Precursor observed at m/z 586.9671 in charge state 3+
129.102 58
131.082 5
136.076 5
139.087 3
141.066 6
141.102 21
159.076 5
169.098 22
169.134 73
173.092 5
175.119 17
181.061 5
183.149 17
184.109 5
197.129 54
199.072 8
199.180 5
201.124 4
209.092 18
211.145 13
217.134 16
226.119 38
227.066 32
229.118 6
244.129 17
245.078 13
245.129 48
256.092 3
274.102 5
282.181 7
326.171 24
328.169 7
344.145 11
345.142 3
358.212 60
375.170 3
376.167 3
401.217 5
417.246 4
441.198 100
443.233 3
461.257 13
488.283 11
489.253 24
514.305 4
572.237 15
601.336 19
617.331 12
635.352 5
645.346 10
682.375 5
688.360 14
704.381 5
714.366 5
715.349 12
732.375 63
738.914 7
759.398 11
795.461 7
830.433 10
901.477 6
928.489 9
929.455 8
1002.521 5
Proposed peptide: GTDAIDLATAAAAEAIER (high)
PTMs: none; Elemental formula: C73H123N21O29; Precursor error: -0.0 ppm; Share of listed intensity explained: 12%; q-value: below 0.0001; Observed mass: 1757.879 Da; Stretches of unproven order: G1-T2, I5-A8, I16-E17
Ions assigned:
131.082  a2
141.066  b2-H2O
159.076  b2
175.119  y1
256.092  b3-H2O
274.102  b3
345.142  b4
417.246  y3
488.283  y4
617.331  y5
688.360  y6
759.398  y7
830.433  y8
901.477  y9
929.455  b10
1002.521  y10

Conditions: The sample was sourced from Microbacterium sp. Sample details: strain: HG3. Protease for the digest: trypsin. Data were collected on Q Exactive HF.